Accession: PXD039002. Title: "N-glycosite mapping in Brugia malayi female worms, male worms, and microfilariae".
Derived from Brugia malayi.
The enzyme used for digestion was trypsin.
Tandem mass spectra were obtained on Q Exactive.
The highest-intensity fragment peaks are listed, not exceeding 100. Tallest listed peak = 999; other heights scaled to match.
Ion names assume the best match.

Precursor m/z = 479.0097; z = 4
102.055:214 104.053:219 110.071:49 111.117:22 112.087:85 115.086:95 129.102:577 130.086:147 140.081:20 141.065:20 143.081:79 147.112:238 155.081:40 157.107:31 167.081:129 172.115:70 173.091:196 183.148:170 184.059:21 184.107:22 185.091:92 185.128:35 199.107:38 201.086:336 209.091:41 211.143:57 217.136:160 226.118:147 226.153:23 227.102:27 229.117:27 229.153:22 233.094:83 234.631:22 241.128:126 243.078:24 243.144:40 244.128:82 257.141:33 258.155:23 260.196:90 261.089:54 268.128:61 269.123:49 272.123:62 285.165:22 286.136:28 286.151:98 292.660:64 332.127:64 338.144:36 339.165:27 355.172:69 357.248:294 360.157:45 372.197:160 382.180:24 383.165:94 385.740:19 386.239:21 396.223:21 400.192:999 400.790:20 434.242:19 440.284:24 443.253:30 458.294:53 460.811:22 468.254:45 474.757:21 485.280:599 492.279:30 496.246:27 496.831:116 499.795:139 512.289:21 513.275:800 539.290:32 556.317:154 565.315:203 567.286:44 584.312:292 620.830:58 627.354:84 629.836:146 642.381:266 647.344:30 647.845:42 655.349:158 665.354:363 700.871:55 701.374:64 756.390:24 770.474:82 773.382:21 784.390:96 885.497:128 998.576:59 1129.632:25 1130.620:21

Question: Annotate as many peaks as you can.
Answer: 147.112: y1 +K | 260.196: y2 +L | 357.248: y3 +P | 458.294: y4 +T | 642.381: y6 +PS | 770.474: y7 +K | 385.740: y7^2 | 885.497: y8 +D | 443.253: y8^2 | 998.576: y9 +L | 499.795: y9^2 | 1129.632: y10 +M | 565.315: y10^2 | 629.836: y11^2 +E | 665.354: y12^2 +A | 700.871: y13^2 +A | 286.151: b2 +RE | 400.192: b3 +N | 513.275: b4 +L | 257.141: b4^2 | 584.312: b5 +A | 292.660: b5^2 | 655.349: b6 +A | 784.390: b7 +E | 129.102: y1-H2O | 130.086: y1-NH3 | 440.284: y4-H2O | 620.830: y11-H2O^2 | 269.123: b2-NH3 | 382.180: b3-H2O | 383.165: b3-NH3 | 496.246: b4-NH3 | 567.286: b5-NH3 | 258.155: a2 | 372.197: a3 | 485.280: a4 | 556.317: a5 | 627.354: a6 | 115.086: internal AA-CO | 143.081: internal AA | 167.081: internal PS-H2O | 173.091: internal AE-CO | 183.148: internal PL-CO | 185.091: internal PS | 185.128: internal LA | 199.107: internal TP | 201.086: internal AE | 211.143: internal PL | 226.153: internal KP | 229.117: internal LD | 233.094: internal EM-CO | 243.078: internal EM-H2O | 244.128: internal DK | 261.089: internal EM | 268.128: internal PST-H2O | 272.123: internal AAE | 286.136: internal PST | 332.127: internal AEM | 360.157: internal MLD | 102.055: immonium E | 104.053: immonium M | 112.087: immonium R-NH3 | 701.374: y13^2 isotope

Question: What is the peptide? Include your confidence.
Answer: {"RENLAAEMLDKPSTPLK": 0.99}

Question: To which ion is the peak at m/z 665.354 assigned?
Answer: The identity of the m/z 665.354 peak is y12^2: the last 12 residues (AEMLDKPSTPLK), charge 2+.